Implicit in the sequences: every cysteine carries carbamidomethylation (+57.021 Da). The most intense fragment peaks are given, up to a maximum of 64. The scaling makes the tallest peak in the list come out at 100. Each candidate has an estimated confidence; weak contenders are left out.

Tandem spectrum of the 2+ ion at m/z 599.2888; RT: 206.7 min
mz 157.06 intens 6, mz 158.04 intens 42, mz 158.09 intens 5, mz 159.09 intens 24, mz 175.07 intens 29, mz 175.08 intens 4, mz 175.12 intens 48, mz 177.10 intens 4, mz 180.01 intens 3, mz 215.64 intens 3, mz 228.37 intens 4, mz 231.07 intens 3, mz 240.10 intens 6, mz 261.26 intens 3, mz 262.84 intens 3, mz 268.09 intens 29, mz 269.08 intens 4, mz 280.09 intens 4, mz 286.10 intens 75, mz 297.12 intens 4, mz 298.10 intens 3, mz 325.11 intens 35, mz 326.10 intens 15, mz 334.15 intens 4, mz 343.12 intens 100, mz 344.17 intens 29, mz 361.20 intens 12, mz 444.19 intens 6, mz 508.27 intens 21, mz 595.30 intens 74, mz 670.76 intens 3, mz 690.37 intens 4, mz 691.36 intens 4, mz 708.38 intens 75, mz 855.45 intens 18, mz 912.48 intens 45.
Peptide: [Formyl]-EQGFLSFWR
Chance of being right: 85%
Alternative assignments: n/a
Molecular formula: C57H76N14O15; Precursor mass error: +1.3 ppm; Matched intensity: 88%; Cleavages seen: 8 of 8; Protein: ADP/ATP translocase 1 (Slc25a4, P48962); Location: 64-72; Taxon: Mus musculus; Measured neutral mass: 1196.563 Da; Residues whose order the peaks leave open: none
Fragment ions: {"158.04": "b1", "158.09": "y1-NH3", "159.09": "W immonium", "175.12": "y1", "268.09": "b2-H2O", "269.08": "b2-NH3", "286.10": "b2", "325.11": "b3-H2O", "326.10": "b3-NH3", "334.15": "internal FW", "343.12": "b3", "344.17": "y2-NH3", "361.20": "y2", "508.27": "y3", "595.30": "y4", "690.37": "y5-H2O", "691.36": "y5-NH3", "708.38": "y5", "855.45": "y6", "912.48": "y7"}

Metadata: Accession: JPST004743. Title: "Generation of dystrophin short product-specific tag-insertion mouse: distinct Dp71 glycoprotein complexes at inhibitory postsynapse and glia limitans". Sampled organism(s): Mus musculus. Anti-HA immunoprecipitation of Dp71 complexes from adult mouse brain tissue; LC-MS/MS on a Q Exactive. Proteins were proteolysed with trypsin. Fragment spectra were generated by HCD and measured on Q Exactive.